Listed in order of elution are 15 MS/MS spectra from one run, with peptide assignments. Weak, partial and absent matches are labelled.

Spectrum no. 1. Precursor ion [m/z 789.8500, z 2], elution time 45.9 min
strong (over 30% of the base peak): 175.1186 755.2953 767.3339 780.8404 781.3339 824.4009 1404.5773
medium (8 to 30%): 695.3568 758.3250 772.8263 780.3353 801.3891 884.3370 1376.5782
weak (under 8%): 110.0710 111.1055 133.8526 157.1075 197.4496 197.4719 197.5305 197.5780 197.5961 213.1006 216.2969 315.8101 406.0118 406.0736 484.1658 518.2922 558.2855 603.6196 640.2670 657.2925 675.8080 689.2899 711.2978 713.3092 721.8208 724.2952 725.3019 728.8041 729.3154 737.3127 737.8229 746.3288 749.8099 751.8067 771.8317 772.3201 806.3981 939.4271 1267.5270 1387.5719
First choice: NNFLEDEPSAQHR + a sodium ion in place of a proton (+21.982 Da) (site open)
Assignment confidence: probable
Marked peaks:
| m/z | ion |
|---|---|
| 781.3339 | precursor-NH3++ |
| 175.1186 | y1 |
| 755.2953 | b6 |
| 824.4009 | y7 |
| 780.8404 | precursor-H2O++ |
| 1404.5773 | b12 |
| 695.3568 | y6 |
| 884.3370 | b7 |
| 1376.5782 | a12 |
| 939.4271 | y8 |
| 1267.5270 | b11 |
| 110.0710 | imm. H |
| 640.2670 | b5 |
| 675.8080 | y11++ |
| 157.1075 | y1-H2O |

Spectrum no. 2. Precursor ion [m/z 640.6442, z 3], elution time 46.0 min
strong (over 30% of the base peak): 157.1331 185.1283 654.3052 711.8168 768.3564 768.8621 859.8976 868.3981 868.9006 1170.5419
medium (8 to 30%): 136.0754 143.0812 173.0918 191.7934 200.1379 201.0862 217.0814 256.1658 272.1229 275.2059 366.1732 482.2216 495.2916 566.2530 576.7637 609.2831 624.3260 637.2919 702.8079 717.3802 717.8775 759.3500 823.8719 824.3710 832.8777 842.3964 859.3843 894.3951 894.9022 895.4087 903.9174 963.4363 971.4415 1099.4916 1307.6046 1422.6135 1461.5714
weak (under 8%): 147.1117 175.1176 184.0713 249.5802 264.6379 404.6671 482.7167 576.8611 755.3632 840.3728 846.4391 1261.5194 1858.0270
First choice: LAAELN(deam)HAQESMEGYKK
Assignment confidence: secure
Modifications: deamidation on N6; Calculated monoisotopic mass: 1918.9095 Da; Bond coverage: 15 of 16; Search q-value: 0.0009
Marked peaks:
| m/z | ion |
|---|---|
| 868.9006 | y15++ isotope |
| 157.1331 | a2 |
| 185.1283 | b2 |
| 868.3981 | y15++ |
| 654.3052 | y11++ |
| 1170.5419 | y10 |
| 711.8168 | y12++ |
| 768.8621 | y13++ isotope |
| 768.3564 | y13++ |
| 859.8976 | y15-NH3++ |
| 903.9174 | y16++ |
| 832.8777 | y14++ |
| 824.3710 | y14-NH3++ |
| 859.3843 | y15-H2O++ |
| 201.0862 | internal AE |
| 823.8719 | y14-H2O++ |
| 1099.4916 | y9 |
| 842.3964 | y7 |
| 895.4087 | y16-NH3++ |
| 1422.6135 | y12 |
| 495.2916 | y4 |
| 702.8079 | y12-H2O++ |
| 971.4415 | y8 |
| 894.9022 | y16-H2O++ |
| 275.2059 | y2 |
| 173.0918 | internal AE-CO |
| 272.1229 | internal AAE |
| 256.1658 | b3 |
| 624.3260 | y5 |
| 136.0754 | imm. Y |
| 759.3500 | y13-H2O++ |
| 576.7637 | y10-H2O++ |
| 1307.6046 | y11 |
| 217.0814 | internal ES |
| 143.0812 | internal AA |
| 366.1732 | internal LN(deam)H |
| 755.3632 | y6 |
| 147.1117 | y1 |

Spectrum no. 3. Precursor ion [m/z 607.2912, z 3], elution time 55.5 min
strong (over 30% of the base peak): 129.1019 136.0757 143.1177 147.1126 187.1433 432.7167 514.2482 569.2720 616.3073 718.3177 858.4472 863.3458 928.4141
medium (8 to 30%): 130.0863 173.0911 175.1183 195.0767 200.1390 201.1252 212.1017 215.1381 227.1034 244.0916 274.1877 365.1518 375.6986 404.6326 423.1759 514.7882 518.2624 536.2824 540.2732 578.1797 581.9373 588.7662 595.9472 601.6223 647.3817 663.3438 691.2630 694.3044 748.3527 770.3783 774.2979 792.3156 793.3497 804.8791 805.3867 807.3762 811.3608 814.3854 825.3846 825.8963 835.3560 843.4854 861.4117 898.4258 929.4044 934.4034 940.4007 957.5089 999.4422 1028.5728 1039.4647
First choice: NPNDDLTAVGGKPEGWK + a sodium ion in place of a proton (+21.982 Da) (site open)
Assignment confidence: probable
Marked peaks:
| m/z | ion |
|---|---|
| 858.4472 | y8 |
| 616.3073 | y5 |
| 863.3458 | b8 |
| 129.1019 | y1-H2O |
| 147.1126 | y1 |
| 569.2720 | y16+++ |
| 691.2630 | b6 |
| 835.3560 | a8 |
| 774.2979 | b7-H2O |
| 805.3867 | y15++ isotope |
| 578.1797 | b5 |
| 957.5089 | y9 |
| 130.0863 | y1-NH3 |
| 792.3156 | b7 |
| 601.6223 | precursor-NH3+++ |
| 195.0767 | b2-NH3 |
| 212.1017 | b2 |
| 804.8791 | y15++ |
| 514.7882 | y10++ |

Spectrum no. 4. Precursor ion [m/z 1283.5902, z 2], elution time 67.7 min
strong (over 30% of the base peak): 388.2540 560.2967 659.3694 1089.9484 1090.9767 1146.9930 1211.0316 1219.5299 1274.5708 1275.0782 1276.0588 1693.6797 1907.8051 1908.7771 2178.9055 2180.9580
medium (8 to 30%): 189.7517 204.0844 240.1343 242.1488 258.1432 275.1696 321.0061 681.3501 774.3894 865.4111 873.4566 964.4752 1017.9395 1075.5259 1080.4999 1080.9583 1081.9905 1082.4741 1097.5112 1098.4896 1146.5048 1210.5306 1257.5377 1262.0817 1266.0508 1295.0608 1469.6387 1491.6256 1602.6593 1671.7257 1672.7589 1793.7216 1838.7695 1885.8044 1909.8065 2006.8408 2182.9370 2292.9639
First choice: GSLQPGTSHVNEFDSDVDVGDLQK and a sodium ion in place of a proton (+21.982 Da), position not fixed by the fragments
Assignment confidence: probable
Marked peaks:
| m/z | ion |
|---|---|
| 1275.0782 | precursor-NH3++ |
| 1090.9767 | y20++ |
| 659.3694 | y6 |
| 1908.7771 | y17-NH3 |
| 1907.8051 | b18 |
| 1274.5708 | precursor-H2O++ |
| 2180.9580 | y20 |
| 1211.0316 | b23++ isotope |
| 388.2540 | y3 |
| 2178.9055 | b21 |
| 560.2967 | y5 |
| 1693.6797 | b16 |
| 1089.9484 | b21++ |
| 1075.5259 | y10 |
| 1491.6256 | b14 |
| 1602.6593 | y14 |
| 873.4566 | y8 |
| 1210.5306 | b23++ |
| 240.1343 | b3-H2O |
| 1082.4741 | y20-NH3++ |
| 964.4752 | b10 |
| 2006.8408 | b19 |
| 275.1696 | y2 |
| 774.3894 | y7 |
| 1146.5048 | b22++ |
| 1838.7695 | y16 |
| 258.1432 | b3 |
| 865.4111 | b9 |
| 1081.9905 | y20-H2O++ |
| 242.1488 | internal LQ |
| 1080.9583 | b21-H2O++ |

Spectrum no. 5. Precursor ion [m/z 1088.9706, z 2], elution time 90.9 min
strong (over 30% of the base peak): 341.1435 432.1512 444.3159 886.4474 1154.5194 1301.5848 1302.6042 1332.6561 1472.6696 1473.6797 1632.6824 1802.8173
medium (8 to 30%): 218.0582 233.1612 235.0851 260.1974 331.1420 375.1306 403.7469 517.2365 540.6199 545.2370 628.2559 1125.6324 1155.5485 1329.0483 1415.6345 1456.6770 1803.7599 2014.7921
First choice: DVC(cam)GLC(cam)GNFN(-nh3)GNPDDDLALK
Assignment confidence: outside chance
Next best: DVC(cam)GLC(cam)GNFNGN(-nh3)PDDDLALK - outside chance
Positional isomers that this scan does not fully resolve.
Marked peaks, assuming the first:
| m/z | ion |
|---|---|
| 886.4474 | y8 |
| 1473.6797 | y14 isotope |
| 1472.6696 | y14 |
| 1632.6824 | y15 |
| 1154.5194 | y11 |
| 1301.5848 | y12 |
| 432.1512 | b4 |
| 444.3159 | y4 |
| 1802.8173 | y17 |
| 545.2370 | b5 |
| 1415.6345 | y13 |
| 331.1420 | internal C(cam)GL |
| 218.0582 | internal C(cam)G |
| 375.1306 | b3 |
| 260.1974 | y2 |

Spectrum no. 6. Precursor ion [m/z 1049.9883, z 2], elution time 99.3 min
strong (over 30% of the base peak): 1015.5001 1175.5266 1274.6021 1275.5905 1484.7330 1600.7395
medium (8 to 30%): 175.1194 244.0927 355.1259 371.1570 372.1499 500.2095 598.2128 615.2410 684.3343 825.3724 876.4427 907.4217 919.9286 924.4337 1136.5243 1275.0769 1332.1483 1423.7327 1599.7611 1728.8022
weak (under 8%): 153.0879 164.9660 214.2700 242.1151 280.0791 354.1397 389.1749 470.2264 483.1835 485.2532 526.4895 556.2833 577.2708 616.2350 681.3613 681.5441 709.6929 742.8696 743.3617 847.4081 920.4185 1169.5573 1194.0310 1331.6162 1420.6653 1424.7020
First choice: NQ(deam)QQDPLVC(cam)PAYQAYFR
Assignment confidence: uncertain
Next best: N(deam)QQQDPLVC(cam)PAYQAYFR - uncertain
Positional isomers that this scan does not fully resolve.
Marked peaks, assuming the first:
| m/z | ion |
|---|---|
| 1175.5266 | y9 |
| 1484.7330 | y12 |
| 1015.5001 | y8 |
| 1274.6021 | y10 |
| 372.1499 | b3 |
| 1599.7611 | y13 |
| 924.4337 | b8 |
| 615.2410 | b5 |
| 500.2095 | b4 |
| 244.0927 | b2 |
| 825.3724 | b7 |
| 598.2128 | b5-NH3 |
| 919.9286 | y15-NH3++ |
| 907.4217 | b8-NH3 |
| 175.1194 | y1 |
| 355.1259 | b3-NH3 |
| 556.2833 | y4 |
| 485.2532 | y3 |
| 483.1835 | b4-NH3 |
| 354.1397 | b3-H2O |
| 847.4081 | y6 |
| 742.8696 | y12++ |

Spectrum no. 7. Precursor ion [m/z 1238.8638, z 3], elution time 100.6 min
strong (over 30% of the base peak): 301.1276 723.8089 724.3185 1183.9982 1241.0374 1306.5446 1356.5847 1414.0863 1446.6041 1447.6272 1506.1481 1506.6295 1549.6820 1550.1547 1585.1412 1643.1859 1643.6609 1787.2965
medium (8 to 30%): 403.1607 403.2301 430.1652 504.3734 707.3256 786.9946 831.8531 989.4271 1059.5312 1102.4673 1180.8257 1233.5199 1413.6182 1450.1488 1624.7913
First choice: GGWEWSNADVMNYINWETNPSSSSGN(deam)HC(cam)GTLSR
Assignment confidence: favoured
Marked peaks:
| m/z | ion |
|---|---|
| 1550.1547 | y28++ |
| 301.1276 | b3 |
| 724.3185 | y14++ |
| 1506.6295 | y27++ |
| 1356.5847 | y24++ |
| 1447.6272 | y14 |
| 1643.1859 | y29++ |
| 1414.0863 | y25++ |
| 1102.4673 | b10 |
| 1233.5199 | b11 |
| 430.1652 | b4 |
| 989.4271 | y18++ |
| 403.1607 | internal EWS |
| 831.8531 | y16++ |

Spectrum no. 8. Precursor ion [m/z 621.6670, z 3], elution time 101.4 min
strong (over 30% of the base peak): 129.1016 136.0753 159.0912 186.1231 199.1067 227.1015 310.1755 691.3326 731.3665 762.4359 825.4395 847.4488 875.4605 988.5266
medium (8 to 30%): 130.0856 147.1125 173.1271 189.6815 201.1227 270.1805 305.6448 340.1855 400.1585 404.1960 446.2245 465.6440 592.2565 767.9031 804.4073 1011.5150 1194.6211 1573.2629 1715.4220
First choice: NVDLQVLAPEPELLYK with a sodium ion in place of a proton (+21.982 Da); the site is not settled
Assignment confidence: uncertain
Marked peaks:
| m/z | ion |
|---|---|
| 825.4395 | y14++ |
| 762.4359 | y6 |
| 186.1231 | a2 |
| 136.0753 | imm. Y |
| 691.3326 | b6 |
| 988.5266 | y8 |
| 227.1015 | internal PE |
| 310.1755 | y2 |
| 129.1016 | y1-H2O |
| 875.4605 | b8 |
| 199.1067 | internal PE-CO |
| 147.1125 | y1 |
| 130.0856 | y1-NH3 |
| 804.4073 | b7 |
| 340.1855 | internal PEL |

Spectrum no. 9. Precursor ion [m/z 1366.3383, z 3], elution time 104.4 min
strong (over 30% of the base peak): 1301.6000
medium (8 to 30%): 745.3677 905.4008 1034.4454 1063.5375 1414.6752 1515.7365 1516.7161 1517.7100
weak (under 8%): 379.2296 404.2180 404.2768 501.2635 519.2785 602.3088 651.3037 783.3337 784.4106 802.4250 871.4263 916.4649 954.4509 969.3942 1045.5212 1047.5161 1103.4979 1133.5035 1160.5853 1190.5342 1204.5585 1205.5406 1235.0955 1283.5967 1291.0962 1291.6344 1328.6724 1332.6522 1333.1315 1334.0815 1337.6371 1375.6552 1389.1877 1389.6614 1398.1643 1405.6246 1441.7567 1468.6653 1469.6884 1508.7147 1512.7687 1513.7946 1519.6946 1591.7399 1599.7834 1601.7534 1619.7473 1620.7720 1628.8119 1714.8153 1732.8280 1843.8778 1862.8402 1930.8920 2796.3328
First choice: SGKDITTVNFPPALASGGGYTMSSQLTLPAVEC(cam)PEGESVK isolated at M+1
Assignment confidence: favoured
Next best: SGKDITTVNFPPALASGGGYTMSSQ(deam)LTLPAVEC(cam)PEGESVK - outside chance
The extra dalton could be deamidation or an isotope peak.
Marked peaks, assuming the first:
| m/z | ion |
|---|---|
| 1301.6000 | y12 |
| 1063.5375 | b10 |
| 1515.7365 | y14 |
| 1414.6752 | y13 |
| 1034.4454 | y9 |
| 745.3677 | y7 |
| 905.4008 | y8 |
| 802.4250 | b8 |
| 1628.8119 | y15 |
| 1133.5035 | y10 |
| 651.3037 | y12++ |
| 1045.5212 | b10-H2O |
| 1389.6614 | b28-NH3++ |
| 1441.7567 | b14 |
| 916.4649 | b9 |
| 501.2635 | b5 |
| 1328.6724 | b13 |
| 1160.5853 | b11 |
| 1332.6522 | b27-H2O++ |
| 602.3088 | b6 |
| 1389.1877 | b28-H2O++ |
| 1508.7147 | y30-NH3++ |
| 1843.8778 | y17 |
| 784.4106 | b8-H2O |
| 1333.1315 | b27-NH3++ |
| 1283.5967 | y12-H2O |
| 1204.5585 | y11 |
| 1375.6552 | y27-H2O++ |
| 379.2296 | internal PPAL |
| 519.2785 | y5 |

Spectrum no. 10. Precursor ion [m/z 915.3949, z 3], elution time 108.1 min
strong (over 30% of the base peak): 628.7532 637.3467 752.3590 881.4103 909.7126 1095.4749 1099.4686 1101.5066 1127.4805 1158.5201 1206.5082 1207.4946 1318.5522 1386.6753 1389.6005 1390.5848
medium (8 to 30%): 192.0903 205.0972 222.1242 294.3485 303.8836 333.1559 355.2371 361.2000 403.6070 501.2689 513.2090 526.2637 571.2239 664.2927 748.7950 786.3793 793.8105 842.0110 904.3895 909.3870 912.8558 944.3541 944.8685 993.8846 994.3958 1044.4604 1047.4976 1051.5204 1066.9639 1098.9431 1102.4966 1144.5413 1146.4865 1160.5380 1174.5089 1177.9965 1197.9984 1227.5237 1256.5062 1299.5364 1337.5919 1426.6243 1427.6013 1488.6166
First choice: FGQGTGPIVM(ox)DDVAC(cam)GGYEDYLWR + a sodium ion in place of a proton (+21.982 Da) (site open)
Assignment confidence: probable
Marked peaks:
| m/z | ion |
|---|---|
| 1158.5201 | y9 |
| 1318.5522 | y10 |
| 1127.4805 | y19++ |
| 1389.6005 | y11 |
| 1206.5082 | y21++ |
| 637.3467 | y4 |
| 1101.5066 | y8 |
| 881.4103 | y6 |
| 1095.4749 | y19-CH4SO++ |
| 909.7126 | precursor-NH3+++ |
| 752.3590 | y5 |
| 1044.4604 | y7 |
| 1177.9965 | y20++ |
| 333.1559 | b3 |
| 1426.6243 | b14 |
| 1174.5089 | y21-CH4SO++ |
| 993.8846 | y16++ |
| 1337.5919 | b13-H2O |
| 1197.9984 | y21-NH3++ |
| 1256.5062 | b12 |
| 909.3870 | precursor-H2O+++ |
| 944.3541 | y15++ |
| 205.0972 | b2 |
| 361.2000 | y2 |

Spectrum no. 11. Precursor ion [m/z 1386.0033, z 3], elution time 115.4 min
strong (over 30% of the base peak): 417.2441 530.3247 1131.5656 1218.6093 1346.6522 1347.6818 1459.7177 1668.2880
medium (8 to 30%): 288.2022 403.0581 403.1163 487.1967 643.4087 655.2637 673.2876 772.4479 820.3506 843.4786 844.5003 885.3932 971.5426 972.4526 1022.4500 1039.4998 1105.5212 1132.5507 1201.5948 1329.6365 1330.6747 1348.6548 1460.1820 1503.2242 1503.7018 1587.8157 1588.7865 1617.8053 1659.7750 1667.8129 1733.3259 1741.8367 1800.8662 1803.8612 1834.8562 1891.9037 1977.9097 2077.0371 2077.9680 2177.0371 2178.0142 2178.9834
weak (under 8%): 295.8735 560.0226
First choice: EVEEWFTTQSEELNKQVVSSSEQ(deam)LQSC(cam)QAEIIELR isolated at M+1
Assignment confidence: uncertain
Next best: EVEEWFTTQSEELN(deam)KQVVSSSEQLQSC(cam)QAEIIELR isolated at M+1 - outside chance; EVEEWFTTQSEELNKQ(deam)VVSSSEQLQSC(cam)QAEIIELR isolated at M+1 - outside chance
Marked peaks, assuming the first:
| m/z | ion |
|---|---|
| 1218.6093 | y10 |
| 1346.6522 | y11 |
| 1668.2880 | y29++ |
| 530.3247 | y4 |
| 1459.7177 | y25++ |
| 1131.5656 | y9 |
| 417.2441 | y3 |
| 1741.8367 | y30++ |
| 288.2022 | y2 |
| 2077.9680 | b17 |
| 1891.9037 | y16 |
| 1503.2242 | y26++ |
| 643.4087 | y5 |
| 1588.7865 | y13 |
| 843.4786 | y7 |
| 1834.8562 | y31++ |
| 1132.5507 | b19++ |
| 772.4479 | y6 |
| 673.2876 | b5 |
| 2177.0371 | b18 |
| 1330.6747 | y23++ |
| 1329.6365 | y11-NH3 |
| 1733.3259 | y30-NH3++ |
| 1617.8053 | y28++ |
| 487.1967 | b4 |
| 1503.7018 | b26-H2O++ |
| 1659.7750 | y29-NH3++ |
| 1201.5948 | y10-NH3 |
| 1460.1820 | b25-H2O++ |
| 1039.4998 | b17++ |
| 1022.4500 | b8 |
| 655.2637 | b5-H2O |
| 820.3506 | b6 |
| 971.5426 | y8 |

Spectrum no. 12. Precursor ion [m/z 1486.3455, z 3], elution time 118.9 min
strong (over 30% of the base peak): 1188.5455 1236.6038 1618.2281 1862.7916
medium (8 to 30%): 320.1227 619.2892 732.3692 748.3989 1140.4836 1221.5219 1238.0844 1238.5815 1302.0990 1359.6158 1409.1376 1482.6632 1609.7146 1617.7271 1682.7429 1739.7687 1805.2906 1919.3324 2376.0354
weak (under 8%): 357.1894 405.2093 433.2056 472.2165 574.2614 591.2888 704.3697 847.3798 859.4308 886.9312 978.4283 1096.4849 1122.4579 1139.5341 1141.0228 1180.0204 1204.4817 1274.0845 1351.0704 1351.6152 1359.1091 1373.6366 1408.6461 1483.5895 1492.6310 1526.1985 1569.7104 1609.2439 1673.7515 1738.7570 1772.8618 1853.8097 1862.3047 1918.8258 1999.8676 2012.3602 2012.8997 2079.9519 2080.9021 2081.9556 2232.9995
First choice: FDGLWIDMNEPSSFVN(deam)GAVPSGC(cam)SDATLNHPPYMPYLEAR isolated at M+1
Assignment confidence: probable
Modifications: deamidation on N16 and carbamidomethylation on C23; Calculated monoisotopic mass: 4454.9922 Da; Bond coverage: 22 of 39
Marked peaks:
| m/z | ion |
|---|---|
| 1188.5455 | y21++ |
| 1618.2281 | y30++ |
| 1236.6038 | y10 |
| 1862.7916 | y34++ |
| 1238.5815 | y22++ isotope |
| 1739.7687 | y32++ |
| 1359.6158 | y25++ |
| 1302.0990 | y24++ |
| 1221.5219 | b10 |
| 619.2892 | b5 |
| 1682.7429 | y31++ |
| 1919.3324 | y35++ |
| 1409.1376 | y26++ |
| 1238.0844 | y22++ |
| 1805.2906 | y33++ |
| 748.3989 | y6 |
| 1482.6632 | y27++ |
| 732.3692 | b6 |
| 2376.0354 | y21 |
| 1609.7146 | y30-NH3++ |
| 320.1227 | b3 |
| 472.2165 | internal DGLW |
| 2080.9021 | b19 |
| 1373.6366 | y11 |
| 1139.5341 | y9 |
| 1772.8618 | y15 |
| 1569.7104 | y29++ |
| 2012.3602 | y36++ |
| 1492.6310 | b13 |
| 357.1894 | y3-H2O |
| 405.2093 | a4 |
| 1204.4817 | b10-NH3 |
| 1180.0204 | y21-NH3++ |
| 1096.4849 | y19++ |
| 591.2888 | a5 |
| 433.2056 | b4 |
| 886.9312 | y15++ |
| 1526.1985 | y28++ |
| 1853.8097 | b16 |
| 978.4283 | b8 |
| 1351.0704 | y25-NH3++ |
| 1673.7515 | y31-H2O++ |
| 847.3798 | b7 |
| 704.3697 | a6 |
| 1738.7570 | b15 |
| 1609.2439 | y30-H2O++ |

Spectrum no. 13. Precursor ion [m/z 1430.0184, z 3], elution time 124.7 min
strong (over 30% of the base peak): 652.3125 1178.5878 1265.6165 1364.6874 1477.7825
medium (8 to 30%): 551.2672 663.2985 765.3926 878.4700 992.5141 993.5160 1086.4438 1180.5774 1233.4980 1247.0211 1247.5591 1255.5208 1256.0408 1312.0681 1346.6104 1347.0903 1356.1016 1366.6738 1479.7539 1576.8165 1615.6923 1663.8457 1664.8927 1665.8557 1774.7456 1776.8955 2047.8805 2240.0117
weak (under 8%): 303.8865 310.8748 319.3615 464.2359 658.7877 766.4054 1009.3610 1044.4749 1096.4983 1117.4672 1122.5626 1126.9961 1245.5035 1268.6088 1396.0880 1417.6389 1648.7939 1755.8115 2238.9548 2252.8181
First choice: ALESFDNGDHFPVWGTC(cam)LGFEELSVLVSGENLLTSTDTK isolated at M+3
Assignment confidence: probable
Modifications: carbamidomethylation on C17; Calculated monoisotopic mass: 4284.0209 Da; Bond coverage: 16 of 38; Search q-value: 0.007
Marked peaks:
| m/z | ion |
|---|---|
| 1265.6165 | y12 |
| 1477.7825 | y14 |
| 1178.5878 | y11 |
| 1364.6874 | y13 |
| 652.3125 | y6 |
| 551.2672 | y5 |
| 1663.8457 | y16 |
| 1233.4980 | b11 |
| 1615.6923 | b14 |
| 765.3926 | y7 |
| 1576.8165 | y15 |
| 993.5160 | y9 isotope |
| 992.5141 | y9 |
| 878.4700 | y8 |
| 663.2985 | b6 |
| 1346.6104 | b24-NH3++ |
| 1086.4438 | b10 |
| 464.2359 | y4 |
| 1117.4672 | b20-NH3++ |

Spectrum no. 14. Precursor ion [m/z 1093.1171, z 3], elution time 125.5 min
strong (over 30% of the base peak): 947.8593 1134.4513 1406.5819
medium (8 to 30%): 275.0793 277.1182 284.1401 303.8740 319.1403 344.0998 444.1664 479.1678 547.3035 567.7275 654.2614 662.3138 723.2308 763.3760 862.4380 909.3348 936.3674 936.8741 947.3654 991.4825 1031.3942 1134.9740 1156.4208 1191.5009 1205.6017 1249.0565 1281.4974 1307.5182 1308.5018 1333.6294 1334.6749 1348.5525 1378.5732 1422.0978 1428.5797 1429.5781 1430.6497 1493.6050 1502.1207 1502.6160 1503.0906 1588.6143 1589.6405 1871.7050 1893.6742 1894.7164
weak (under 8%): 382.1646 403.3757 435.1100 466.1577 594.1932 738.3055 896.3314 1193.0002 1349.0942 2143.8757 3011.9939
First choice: NC(cam)C(cam)FSNLIFEVPWC(cam)FFPQSVEDC(cam)HY + a sodium ion in place of a proton (+21.982 Da) (site open)
Assignment confidence: probable
Marked peaks:
| m/z | ion |
|---|---|
| 1134.4513 | y9 |
| 1406.5819 | b11 |
| 1307.5182 | b10 |
| 1502.6160 | y23++ isotope |
| 1281.4974 | y10 |
| 567.7275 | y9++ |
| 275.0793 | b2 |
| 909.3348 | y7 |
| 444.1664 | internal PWC(cam) |
| 1348.5525 | y21++ |
| 936.8741 | y14++ isotope |
| 1429.5781 | y11 isotope |
| 1428.5797 | y11 |
| 1588.6143 | y12 |
| 1134.9740 | y17++ |
| 479.1678 | y3 |
| 1502.1207 | y23++ |
| 723.2308 | y5 |
| 1191.5009 | y18++ |
| 1378.5732 | a11 |
| 936.3674 | y14++ |
| 319.1403 | y2 |
| 1493.6050 | y23-NH3++ |
| 284.1401 | internal PW |
| 1422.0978 | y22++ |
| 896.3314 | b7 |
| 738.3055 | internal PWC(cam)FF |
| 594.1932 | y4 |
| 435.1100 | b3 |
| 2143.8757 | b16 |

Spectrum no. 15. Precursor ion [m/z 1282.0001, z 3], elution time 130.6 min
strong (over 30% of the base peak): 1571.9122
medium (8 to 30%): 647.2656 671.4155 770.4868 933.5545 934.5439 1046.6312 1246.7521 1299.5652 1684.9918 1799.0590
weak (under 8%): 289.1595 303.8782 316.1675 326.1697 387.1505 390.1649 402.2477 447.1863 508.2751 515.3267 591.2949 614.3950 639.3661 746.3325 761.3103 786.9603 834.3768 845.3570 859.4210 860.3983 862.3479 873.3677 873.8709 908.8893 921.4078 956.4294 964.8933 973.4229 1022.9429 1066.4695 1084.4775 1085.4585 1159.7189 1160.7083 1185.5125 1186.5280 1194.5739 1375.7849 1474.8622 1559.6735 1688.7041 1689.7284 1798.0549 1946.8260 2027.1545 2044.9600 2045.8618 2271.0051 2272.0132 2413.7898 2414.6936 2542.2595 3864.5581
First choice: MALFQDQSYTNPYEGAEVLLPVESILYVGVLLNR isolated at M+2
Assignment confidence: secure
Modifications: none; Calculated monoisotopic mass: 3840.9648 Da; Bond coverage: 24 of 33; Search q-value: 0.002
Marked peaks:
| m/z | ion |
|---|---|
| 1571.9122 | y14 |
| 933.5545 | y8 |
| 1299.5652 | b11 |
| 671.4155 | y6 |
| 1046.6312 | y9 |
| 1684.9918 | y15 |
| 647.2656 | internal PYEGAE |
| 1799.0590 | y16 isotope |
| 1246.7521 | y11 |
| 770.4868 | y7 |
| 1798.0549 | y16 |
| 515.3267 | y4 |
| 1375.7849 | y12 |
| 1084.4775 | b9 |
| 326.1697 | internal PVE |
| 1159.7189 | y10 |
| 639.3661 | internal PVESIL |
| 402.2477 | y3 |
| 390.1649 | internal PYE |
| 834.3768 | b7 |
| 289.1595 | y2 |
| 1688.7041 | b14 |
| 614.3950 | y5 |
| 1066.4695 | b9-H2O |
| 1185.5125 | b10 |
| 1559.6735 | b13 |
| 921.4078 | b8 |
| 447.1863 | internal PYEG |
| 316.1675 | b3 |
| 387.1505 | internal EGAE |
| 591.2949 | b5 |
| 1474.8622 | y13 |

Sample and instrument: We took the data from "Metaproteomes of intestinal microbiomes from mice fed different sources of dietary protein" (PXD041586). Cleaved with trypsin. MS2 spectra: HCD, acquired on Q Exactive HF.